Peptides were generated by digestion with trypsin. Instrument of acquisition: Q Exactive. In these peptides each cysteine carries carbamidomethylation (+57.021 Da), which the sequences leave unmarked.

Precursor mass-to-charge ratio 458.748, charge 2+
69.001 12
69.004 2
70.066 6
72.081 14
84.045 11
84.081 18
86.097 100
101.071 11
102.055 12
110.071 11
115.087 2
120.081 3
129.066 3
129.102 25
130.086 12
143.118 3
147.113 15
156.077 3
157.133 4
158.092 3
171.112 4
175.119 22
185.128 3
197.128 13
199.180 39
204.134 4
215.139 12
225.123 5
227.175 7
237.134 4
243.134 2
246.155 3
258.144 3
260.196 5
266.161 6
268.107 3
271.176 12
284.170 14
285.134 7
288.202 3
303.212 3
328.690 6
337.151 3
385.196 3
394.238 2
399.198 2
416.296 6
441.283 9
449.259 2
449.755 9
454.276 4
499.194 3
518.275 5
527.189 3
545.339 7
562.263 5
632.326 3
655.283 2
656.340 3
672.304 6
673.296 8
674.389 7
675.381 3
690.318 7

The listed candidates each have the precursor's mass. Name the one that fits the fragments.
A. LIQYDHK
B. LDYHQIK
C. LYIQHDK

The answer is LIQYDHK, option A. The b and y ions that match come to 6 for A, 2 for B and 2 for C.

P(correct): 0.99
Peak labels: imm Q-NH3 = 84.045, imm K-NH3 = 84.081, imm L/I = 86.097, imm Q = 101.071, imm H = 110.071, y(1)-H2O = 129.102, y(1)-NH3 = 130.086, y(1) = 147.113, a(2) = 199.180, b(2) = 227.175, y(2)-H2O = 266.161, y(2) = 284.170, y(5)-NH3²⁺ = 337.151, y(3) = 399.198, y(4) = 562.263, y(5)-H2O = 672.304, y(5)-NH3 = 673.296, y(5) = 690.318